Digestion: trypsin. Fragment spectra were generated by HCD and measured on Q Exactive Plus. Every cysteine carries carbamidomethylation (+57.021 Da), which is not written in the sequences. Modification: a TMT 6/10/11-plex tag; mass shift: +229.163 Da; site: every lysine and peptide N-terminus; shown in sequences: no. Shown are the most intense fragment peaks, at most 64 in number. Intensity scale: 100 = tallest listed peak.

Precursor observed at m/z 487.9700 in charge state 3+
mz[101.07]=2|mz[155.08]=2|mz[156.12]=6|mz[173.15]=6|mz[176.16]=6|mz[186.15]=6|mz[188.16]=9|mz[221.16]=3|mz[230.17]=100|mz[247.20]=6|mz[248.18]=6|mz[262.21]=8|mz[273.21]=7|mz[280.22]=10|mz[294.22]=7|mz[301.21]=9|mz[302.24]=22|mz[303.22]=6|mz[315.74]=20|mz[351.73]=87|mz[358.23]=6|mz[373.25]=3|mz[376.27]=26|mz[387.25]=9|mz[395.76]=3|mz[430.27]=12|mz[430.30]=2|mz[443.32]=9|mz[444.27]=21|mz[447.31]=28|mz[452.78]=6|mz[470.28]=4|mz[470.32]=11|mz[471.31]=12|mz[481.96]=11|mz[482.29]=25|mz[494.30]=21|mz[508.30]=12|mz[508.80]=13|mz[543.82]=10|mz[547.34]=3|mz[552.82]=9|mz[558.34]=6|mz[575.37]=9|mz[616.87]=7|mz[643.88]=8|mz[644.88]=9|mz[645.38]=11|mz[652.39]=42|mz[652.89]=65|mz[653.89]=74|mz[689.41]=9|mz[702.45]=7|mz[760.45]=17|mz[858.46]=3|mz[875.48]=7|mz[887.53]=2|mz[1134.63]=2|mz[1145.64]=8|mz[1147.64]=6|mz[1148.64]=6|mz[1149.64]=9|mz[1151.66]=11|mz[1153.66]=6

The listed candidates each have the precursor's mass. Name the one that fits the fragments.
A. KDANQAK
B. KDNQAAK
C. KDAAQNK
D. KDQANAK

Choice A, KDANQAK.

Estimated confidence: near certain
Marked peaks: 376.27 y_1, 447.31 y_2, 575.37 y_3, 689.41 y_4, 760.45 y_5, 875.48 y_6, 294.22 b_1(2+), 702.45 b_2, 351.73 b_2(2+), 387.25 b_3(2+), 887.53 b_4, 444.27 b_4(2+), 508.30 b_5(2+), 543.82 b_6(2+), 558.34 y_3-17, 858.46 y_6-17, 481.96 parent-18(3+), 482.29 parent-17(3+), 101.07 imm. Q, 230.17 tag ion, 508.80 b_5(2+) 13C